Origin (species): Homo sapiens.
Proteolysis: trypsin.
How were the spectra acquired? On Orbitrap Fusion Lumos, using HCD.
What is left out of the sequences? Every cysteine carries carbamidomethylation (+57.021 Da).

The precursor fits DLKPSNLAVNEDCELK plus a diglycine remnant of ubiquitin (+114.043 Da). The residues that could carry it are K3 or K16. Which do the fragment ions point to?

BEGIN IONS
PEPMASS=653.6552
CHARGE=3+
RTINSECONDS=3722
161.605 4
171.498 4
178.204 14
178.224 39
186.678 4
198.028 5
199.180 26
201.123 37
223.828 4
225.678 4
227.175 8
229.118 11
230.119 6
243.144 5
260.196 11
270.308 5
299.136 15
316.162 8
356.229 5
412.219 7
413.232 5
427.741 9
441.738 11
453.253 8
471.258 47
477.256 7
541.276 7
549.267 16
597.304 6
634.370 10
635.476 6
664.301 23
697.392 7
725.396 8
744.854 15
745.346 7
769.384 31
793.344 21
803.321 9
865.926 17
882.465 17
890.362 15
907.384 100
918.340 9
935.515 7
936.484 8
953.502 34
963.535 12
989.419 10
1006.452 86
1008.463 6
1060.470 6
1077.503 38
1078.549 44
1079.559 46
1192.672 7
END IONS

The location is K3: DLK[GG]PSNLAVNEDCELK. Ion evidence (b3 at 471.258, y8 at 1006.452 and y9 at 1077.503) fits K3, not K16.

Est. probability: 99%
Assignments:
907.384 → y7
1006.452 → y8
471.258 → b3
1077.503 → y9
201.123 → a2
953.502 → b8
769.384 → b6
664.301 → y5
793.344 → y6
865.926 → y14++
882.465 → b7
549.267 → y4
890.362 → y7-NH3
299.136 → PSN internal
744.854 → y13++
441.738 → b7++
260.196 → y2
229.118 → b2
989.419 → y8-NH3
936.484 → b8-NH3
453.253 → b3-H2O
477.256 → b8++
412.219 → PSNL internal
541.276 → K[GG]PSN internal
1060.470 → y9-NH3
356.229 → LK[GG] internal